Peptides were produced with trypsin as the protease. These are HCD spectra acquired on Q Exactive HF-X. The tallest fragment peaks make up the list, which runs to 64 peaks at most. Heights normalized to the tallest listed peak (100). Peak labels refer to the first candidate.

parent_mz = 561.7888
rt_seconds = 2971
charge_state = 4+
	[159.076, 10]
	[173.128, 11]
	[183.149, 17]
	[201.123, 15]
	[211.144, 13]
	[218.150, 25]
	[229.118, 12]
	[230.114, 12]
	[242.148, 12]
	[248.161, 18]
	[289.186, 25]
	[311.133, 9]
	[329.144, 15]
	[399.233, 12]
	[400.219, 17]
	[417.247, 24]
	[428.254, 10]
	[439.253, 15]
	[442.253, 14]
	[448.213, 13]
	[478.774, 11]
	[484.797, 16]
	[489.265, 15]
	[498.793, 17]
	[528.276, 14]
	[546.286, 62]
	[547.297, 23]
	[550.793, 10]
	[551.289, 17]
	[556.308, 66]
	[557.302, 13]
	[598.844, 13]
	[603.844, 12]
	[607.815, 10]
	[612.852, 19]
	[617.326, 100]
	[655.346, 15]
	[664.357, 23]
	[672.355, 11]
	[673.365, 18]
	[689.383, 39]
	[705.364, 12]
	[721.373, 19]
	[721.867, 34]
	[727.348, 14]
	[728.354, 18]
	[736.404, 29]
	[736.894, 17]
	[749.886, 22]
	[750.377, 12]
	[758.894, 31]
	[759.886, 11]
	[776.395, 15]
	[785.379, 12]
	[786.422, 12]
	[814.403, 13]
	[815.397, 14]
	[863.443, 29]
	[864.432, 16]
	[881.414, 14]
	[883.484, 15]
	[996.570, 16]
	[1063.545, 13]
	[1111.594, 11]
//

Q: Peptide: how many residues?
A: A total of 21 residues.

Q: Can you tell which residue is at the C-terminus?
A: Lysine (K)

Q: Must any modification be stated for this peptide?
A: None.

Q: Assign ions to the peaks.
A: 218.15 [y2 +AK]; 289.19 [y3 +A]; 417.25 [y4 +Q]; 546.29 [y5 +E]; 617.33 [y6 +A]; 159.08 [b2 +AS]; 673.37 [b6]; 883.48 [b8 +PL]; 442.25 [b8²⁺]; 996.57 [b9 +I]; 498.79 [b9²⁺]; 1111.59 [b10 +D]; 556.31 [b10²⁺]; 612.85 [b11²⁺ +L]; 664.36 [b12²⁺ +C]; 721.87 [b13²⁺ +D]; 750.38 [b14²⁺ +G]; 814.40 [b15²⁺ +Q]; 201.12 [y2-NH3]; 399.23 [y4-H2O]; 400.22 [y4-NH3]; 528.28 [y5-H2O]; 728.35 [y7-NH3]; 785.38 [y8-NH3]; 655.35 [b6-H2O]; 547.30 [b10-H2O²⁺]; 603.84 [b11-H2O²⁺]; 183.15 [int. PL-CO]; 211.14 [int. PL]; 229.12 [int. ID]; 311.13 [int. QAE-H2O]; 329.14 [int. QAE]; 439.25 [int. PLID]

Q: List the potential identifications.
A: ASREKTPLIDLCDGQAEQAAK
Probability: 99%

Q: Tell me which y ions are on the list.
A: y2, y3, y4, y5 and y6.

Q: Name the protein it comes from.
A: Constitutive coactivator of PPAR-gamma-like protein 1 (FAM120A, Q6A0A9), residues 812 to 832.

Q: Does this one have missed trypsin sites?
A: Missed sites: 2, after R3 and K5.